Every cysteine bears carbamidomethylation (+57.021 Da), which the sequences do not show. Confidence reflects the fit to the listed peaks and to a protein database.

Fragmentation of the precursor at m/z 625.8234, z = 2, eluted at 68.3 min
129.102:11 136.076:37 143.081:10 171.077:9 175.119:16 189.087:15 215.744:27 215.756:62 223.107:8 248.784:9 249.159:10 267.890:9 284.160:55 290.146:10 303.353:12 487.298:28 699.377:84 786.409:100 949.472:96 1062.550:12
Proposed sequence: STIYSPDNVVR
Confidence: almost certain, 99%
Monoisotopic mass: 1249.6303 Da; Error: +1.6 ppm; Matched intensity: 73%; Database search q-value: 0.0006; From protein: Flagellar M-ring protein (fliF, B9LA40); Position in protein: 283-293; Measured neutral mass: 1249.632 Da; Order not fixed by the main ion series: S1-T2, P6-D7, N8-V10
What each peak is:
175.119  y1
487.298  y4
699.377  y6
786.409  y7
949.472  y8
1062.550  y9
189.087  b2
171.077  b2-18
284.160  b3-18
136.076  Y immonium

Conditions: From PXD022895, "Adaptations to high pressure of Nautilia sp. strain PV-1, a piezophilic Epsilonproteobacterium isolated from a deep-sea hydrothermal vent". Sample from Nautilia sp. PV-1. Recorded for this sample: strain: PV-1; material: cells; genome: NZ_CP026530. Peptides were produced with trypsin as the protease. Recorded on Q Exactive HF.